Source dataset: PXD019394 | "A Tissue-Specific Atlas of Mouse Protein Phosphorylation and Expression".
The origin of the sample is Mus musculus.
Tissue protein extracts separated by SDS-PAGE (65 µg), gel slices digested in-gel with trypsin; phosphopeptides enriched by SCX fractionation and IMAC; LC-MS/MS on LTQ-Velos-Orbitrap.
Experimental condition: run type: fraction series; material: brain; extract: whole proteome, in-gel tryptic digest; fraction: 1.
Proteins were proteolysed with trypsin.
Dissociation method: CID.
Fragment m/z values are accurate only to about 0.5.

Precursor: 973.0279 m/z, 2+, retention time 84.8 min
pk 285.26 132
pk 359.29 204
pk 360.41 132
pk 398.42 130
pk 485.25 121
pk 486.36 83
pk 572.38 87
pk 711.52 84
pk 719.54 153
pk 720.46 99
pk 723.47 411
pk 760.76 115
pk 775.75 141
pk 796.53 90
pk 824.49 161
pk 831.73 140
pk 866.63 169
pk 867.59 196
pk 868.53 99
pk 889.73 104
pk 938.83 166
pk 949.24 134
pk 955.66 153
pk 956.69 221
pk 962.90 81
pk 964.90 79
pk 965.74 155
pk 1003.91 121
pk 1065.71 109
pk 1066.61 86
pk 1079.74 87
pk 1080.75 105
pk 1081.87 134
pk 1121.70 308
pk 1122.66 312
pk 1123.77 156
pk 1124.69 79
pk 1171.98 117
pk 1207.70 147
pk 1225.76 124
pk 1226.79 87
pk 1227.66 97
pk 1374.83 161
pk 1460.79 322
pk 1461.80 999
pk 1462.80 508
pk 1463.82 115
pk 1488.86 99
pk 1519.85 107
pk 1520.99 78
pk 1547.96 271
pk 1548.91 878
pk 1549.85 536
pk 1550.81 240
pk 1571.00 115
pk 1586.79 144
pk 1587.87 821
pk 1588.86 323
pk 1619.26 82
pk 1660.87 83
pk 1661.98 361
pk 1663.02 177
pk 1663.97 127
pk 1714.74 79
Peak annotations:
359.29  y_3
572.38  y_5
719.54  y_6
866.63  y_7
965.74  y_8
1121.70  y_10
1460.79  y_13
1547.96  y_14
1660.87  y_15
285.26  b_2
398.42  b_3
485.25  b_4
711.52  b_6
824.49  b_7
1079.74  b_10
1586.79  b_14
796.53  a_7
964.90  prec-NH3++
Proposed peptide: [Carbamidomethyl]-NLISPELGVVFFNVPDK (0.75)
Precursor neutral mass: 1944.041 Da